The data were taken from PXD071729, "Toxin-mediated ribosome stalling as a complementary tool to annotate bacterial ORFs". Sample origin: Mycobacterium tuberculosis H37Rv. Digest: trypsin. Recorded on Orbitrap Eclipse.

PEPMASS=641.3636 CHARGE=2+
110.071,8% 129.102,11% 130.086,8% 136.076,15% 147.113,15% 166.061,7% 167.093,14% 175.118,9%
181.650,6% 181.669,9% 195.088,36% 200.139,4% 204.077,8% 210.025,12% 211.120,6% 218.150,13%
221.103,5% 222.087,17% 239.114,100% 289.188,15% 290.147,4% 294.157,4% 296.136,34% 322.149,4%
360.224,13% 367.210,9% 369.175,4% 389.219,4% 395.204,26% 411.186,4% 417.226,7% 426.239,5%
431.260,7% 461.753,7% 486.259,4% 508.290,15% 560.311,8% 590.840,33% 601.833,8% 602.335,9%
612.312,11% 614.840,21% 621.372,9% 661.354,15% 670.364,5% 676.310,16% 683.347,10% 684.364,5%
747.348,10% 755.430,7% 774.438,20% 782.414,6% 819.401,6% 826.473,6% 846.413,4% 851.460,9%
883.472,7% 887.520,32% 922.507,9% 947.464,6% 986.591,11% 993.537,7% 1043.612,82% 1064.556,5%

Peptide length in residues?
It has 13 residues.

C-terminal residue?
The residue is lysine (K).

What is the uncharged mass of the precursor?
Taking the proton mass 1.00728 off the m/z and then multiplying by 2 gives 1280.713 Da.

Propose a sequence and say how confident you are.
THGVILTEAAAAK
Posterior probability: 99%

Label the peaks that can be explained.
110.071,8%[immonium H] 129.102,11%[y1-H2O] 130.086,8%[y1-NH3] 136.076,15%[?] 147.113,15%[y1] 166.061,7%[?] 167.093,14%[HG-CO internal] 175.118,9%[?]
181.650,6%[?] 181.669,9%[?] 195.088,36%[HG internal] 200.139,4%[y2-H2O] 204.077,8%[?] 210.025,12%[?] 211.120,6%[a2] 218.150,13%[y2]
221.103,5%[b2-H2O] 222.087,17%[?] 239.114,100%[b2] 289.188,15%[y3] 290.147,4%[?] 294.157,4%[HGV internal] 296.136,34%[b3] 322.149,4%[?]
360.224,13%[y4] 367.210,9%[a4] 369.175,4%[?] 389.219,4%[?] 395.204,26%[b4] 411.186,4%[?] 417.226,7%[b8-H2O^2] 426.239,5%[b8^2]
431.260,7%[y5] 461.753,7%[b9^2] 486.259,4%[?] 508.290,15%[b5] 560.311,8%[y6] 590.840,33%[y12^2] 601.833,8%[?] 602.335,9%[?]
612.312,11%[?] 614.840,21%[?] 621.372,9%[b6] 661.354,15%[y7] 670.364,5%[?] 676.310,16%[?] 683.347,10%[?] 684.364,5%[?]
747.348,10%[?] 755.430,7%[?] 774.438,20%[y8] 782.414,6%[?] 819.401,6%[?] 826.473,6%[?] 846.413,4%[?] 851.460,9%[b8]
883.472,7%[?] 887.520,32%[y9] 922.507,9%[b9] 947.464,6%[?] 986.591,11%[y10] 993.537,7%[b10] 1043.612,82%[y11] 1064.556,5%[?]

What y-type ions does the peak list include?
y1, y2, y3, y4, y5, y6, y7, y8, y9, y10, y11 and y12.